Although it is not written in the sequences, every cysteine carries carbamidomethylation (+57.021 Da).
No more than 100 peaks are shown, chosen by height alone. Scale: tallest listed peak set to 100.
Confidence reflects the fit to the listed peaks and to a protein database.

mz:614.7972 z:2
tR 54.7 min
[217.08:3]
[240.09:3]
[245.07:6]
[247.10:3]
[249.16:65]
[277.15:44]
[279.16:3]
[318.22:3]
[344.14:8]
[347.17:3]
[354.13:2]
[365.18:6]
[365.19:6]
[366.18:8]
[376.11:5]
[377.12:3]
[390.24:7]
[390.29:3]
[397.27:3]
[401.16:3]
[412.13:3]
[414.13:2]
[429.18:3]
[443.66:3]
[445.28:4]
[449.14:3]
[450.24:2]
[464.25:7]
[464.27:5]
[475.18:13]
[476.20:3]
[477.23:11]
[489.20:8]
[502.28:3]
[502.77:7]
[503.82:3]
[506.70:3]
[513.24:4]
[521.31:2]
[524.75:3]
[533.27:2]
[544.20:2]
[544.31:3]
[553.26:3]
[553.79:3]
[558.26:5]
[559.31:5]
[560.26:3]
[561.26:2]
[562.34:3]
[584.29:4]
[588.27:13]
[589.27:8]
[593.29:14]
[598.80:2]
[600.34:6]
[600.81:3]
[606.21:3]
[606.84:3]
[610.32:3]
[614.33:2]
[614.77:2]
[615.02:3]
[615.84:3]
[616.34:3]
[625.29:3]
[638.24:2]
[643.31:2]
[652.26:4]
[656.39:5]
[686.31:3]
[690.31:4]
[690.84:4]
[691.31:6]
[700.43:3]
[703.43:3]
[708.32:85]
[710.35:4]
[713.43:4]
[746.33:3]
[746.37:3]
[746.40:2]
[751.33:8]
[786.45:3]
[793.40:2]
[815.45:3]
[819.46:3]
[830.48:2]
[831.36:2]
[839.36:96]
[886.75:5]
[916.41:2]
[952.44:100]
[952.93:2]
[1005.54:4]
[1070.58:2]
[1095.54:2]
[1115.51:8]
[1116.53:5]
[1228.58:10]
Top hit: LYIMDEVMSK - 0.99
Modified residues: none
Formula: C54H89N11O17S2
Theoretical neutral mass: 1227.5879 Da
Cleavages seen: 7 of 9
Observed mass: 1227.580 Da
Order taken from the database: M8-K10
Assignments:
m/z 365.19: y3
m/z 464.25: y4
m/z 593.29: y5
m/z 708.32: y6
m/z 839.36: y7
m/z 952.44: y8
m/z 1115.51: y9
m/z 558.26: y9++
m/z 277.15: b2
m/z 390.24: b3
m/z 347.17: y3-H2O
m/z 690.31: y6-H2O
m/z 691.31: y6-NH3
m/z 249.16: a2
m/z 344.14: internal DEV
m/z 489.20: internal IMDE

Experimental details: The peptides come from proteins digested with trypsin.